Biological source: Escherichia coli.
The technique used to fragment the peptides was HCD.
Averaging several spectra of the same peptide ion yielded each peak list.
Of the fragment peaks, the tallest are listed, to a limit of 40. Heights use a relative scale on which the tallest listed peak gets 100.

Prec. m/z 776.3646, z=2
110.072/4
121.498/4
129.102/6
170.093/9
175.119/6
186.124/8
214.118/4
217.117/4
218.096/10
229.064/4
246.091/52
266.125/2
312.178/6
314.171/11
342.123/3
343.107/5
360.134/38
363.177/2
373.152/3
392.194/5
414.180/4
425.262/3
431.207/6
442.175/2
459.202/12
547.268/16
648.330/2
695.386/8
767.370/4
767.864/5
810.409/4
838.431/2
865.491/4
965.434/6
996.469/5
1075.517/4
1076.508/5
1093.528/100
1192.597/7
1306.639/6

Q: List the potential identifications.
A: NMNVPGEDQYRTK
Assignment confidence: 99%

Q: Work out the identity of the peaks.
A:
mz,ion
695.386,y5
810.409,y6
996.469,y8
1093.528,y9
547.268,y9++
1192.597,y10
1306.639,y11
246.091,b2
360.134,b3
459.202,b4
129.102,y1-H2O
1075.517,y9-H2O
1076.508,y9-NH3
229.064,b2-NH3
342.123,b3-H2O
343.107,b3-NH3
442.175,b4-NH3
218.096,a2
431.207,a4
186.124,internal-NV-CO
214.118,internal-NV

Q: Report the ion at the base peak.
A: m/z 1093.528: y9, the last 9 residues (PGEDQYRTK), charge 1+.

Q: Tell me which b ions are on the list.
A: b2, b3 and b4.

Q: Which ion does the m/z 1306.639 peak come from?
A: m/z 1306.639 = y11; the last 11 residues (NVPGEDQYRTK), charge 1+.